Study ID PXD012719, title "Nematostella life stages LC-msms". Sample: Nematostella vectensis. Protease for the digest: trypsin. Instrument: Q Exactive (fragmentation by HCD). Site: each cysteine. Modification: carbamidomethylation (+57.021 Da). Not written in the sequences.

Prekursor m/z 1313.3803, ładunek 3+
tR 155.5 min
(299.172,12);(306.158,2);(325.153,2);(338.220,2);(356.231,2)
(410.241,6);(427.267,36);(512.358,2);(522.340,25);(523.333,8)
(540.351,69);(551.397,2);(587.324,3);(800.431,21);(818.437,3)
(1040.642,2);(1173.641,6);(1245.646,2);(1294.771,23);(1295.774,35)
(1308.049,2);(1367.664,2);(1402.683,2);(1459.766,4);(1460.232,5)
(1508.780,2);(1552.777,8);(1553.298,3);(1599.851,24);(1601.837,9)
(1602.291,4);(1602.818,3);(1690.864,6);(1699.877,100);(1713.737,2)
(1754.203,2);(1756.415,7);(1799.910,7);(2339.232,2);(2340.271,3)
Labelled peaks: b3 299.17; y2 306.16; int NKI 356.23; b4-NH3 410.24; b4 427.27; a5 512.36; b5-H2O 522.34; b5-NH3 523.33; b5 540.35; y9++ 587.32; y13++ 800.43; y6 818.44; y9 1173.64; y25++ 1402.68; y27++ 1508.78; y13 1599.85; y29++ 1601.84; y31-H2O++ 1690.86; y31++ 1699.88; y32++ 1756.42; b23 2339.23
Leading candidate: LANKIPVVSVIAIMGTTEESAVDPLTDILELRNEMR
Confidence: probable
Competing matches: none found
PTMs: none | Calculated monoisotopic mass: 3937.0904 Da | Mass error: +7.3 ppm | Intensity explained: 76% | Bond coverage: 10 of 35 | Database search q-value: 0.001 | Neutral mass: 3937.119 Da | Order not fixed by the main ion series: L1-N3, P6-V7, V8-S9, V10-I11, A12-D23, P24-D27, I28-E30, L31-E34, M35-R36